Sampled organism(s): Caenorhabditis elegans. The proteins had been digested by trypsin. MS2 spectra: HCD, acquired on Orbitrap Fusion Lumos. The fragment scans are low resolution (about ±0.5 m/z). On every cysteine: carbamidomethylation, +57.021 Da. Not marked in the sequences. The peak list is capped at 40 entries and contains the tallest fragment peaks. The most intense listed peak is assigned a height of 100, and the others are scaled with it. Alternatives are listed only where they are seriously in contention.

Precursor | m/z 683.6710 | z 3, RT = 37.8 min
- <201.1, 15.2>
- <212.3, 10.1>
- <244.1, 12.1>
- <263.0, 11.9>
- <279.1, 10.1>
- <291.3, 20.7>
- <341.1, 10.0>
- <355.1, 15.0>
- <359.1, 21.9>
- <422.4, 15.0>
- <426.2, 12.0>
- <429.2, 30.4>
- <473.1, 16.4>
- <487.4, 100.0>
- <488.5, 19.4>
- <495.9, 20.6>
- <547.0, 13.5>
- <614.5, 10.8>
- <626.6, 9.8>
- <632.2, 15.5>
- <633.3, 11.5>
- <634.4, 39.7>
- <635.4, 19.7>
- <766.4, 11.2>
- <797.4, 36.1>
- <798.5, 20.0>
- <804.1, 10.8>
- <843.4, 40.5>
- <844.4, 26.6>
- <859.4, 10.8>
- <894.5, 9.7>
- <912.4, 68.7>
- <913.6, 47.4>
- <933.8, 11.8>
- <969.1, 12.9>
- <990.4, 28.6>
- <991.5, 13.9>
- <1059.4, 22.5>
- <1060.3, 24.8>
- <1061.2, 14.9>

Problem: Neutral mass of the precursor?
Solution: Result 2047.991 Da; calc: (m/z − 1.00728) × 3.

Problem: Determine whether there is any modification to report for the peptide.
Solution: No.

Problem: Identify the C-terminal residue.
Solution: Lysine, written K.

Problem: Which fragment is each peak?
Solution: 291.3 = y3 +GSK, 487.4 = y5 +PV, 244.1 = y5++, 634.4 = y6 +F, 797.4 = y7 +Y, 912.4 = y8 +D, 1059.4 = y9 +F, 201.1 = b2 +LS, 632.2 = b6, 843.4 = b8 +PN, 422.4 = b8++, 990.4 = b9 +F, 495.9 = b9++, 894.5 = y8-H2O, 426.2 = b4-H2O, 488.5 = y5 13C, 635.4 = y6 13C, 798.5 = y7 13C, 844.4 = b8 13C, 913.6 = y8 13C, 991.5 = b9 13C

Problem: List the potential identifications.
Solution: {"LSDKSTPNFFDYFPVGSK": "firm, 99%"}

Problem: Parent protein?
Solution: Calnexin (cnx-1, P34652), residues 53 to 70.

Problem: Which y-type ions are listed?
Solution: y3, y5, y6, y7, y8 and y9.